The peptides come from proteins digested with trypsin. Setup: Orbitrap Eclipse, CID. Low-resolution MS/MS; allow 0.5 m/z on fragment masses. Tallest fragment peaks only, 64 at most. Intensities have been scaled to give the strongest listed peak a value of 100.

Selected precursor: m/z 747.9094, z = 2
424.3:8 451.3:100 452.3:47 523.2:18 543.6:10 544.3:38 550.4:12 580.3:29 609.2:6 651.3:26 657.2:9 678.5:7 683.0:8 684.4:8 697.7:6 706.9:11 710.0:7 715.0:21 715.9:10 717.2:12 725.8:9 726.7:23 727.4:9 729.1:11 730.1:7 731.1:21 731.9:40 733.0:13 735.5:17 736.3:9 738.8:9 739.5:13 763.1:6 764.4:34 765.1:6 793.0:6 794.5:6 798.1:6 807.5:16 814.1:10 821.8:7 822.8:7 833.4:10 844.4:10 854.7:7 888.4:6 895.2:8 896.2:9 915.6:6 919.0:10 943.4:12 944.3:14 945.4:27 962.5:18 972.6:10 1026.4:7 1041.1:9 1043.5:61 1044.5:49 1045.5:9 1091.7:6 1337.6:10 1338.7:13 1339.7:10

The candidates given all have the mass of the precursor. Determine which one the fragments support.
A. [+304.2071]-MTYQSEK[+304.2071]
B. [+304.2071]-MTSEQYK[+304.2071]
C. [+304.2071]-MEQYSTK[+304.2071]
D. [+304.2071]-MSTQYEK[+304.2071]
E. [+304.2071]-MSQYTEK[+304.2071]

The answer is E, [+304.2071]-MSQYTEK[+304.2071].

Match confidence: fairly confident, 90%
Assignments:
m/z 451.3: y1
m/z 523.2: b2
m/z 580.3: y2
m/z 651.3: b3
m/z 738.8: precursor-H2O 2+
m/z 844.4: y4
m/z 915.6: b5
m/z 972.6: y5
m/z 1026.4: b6-H2O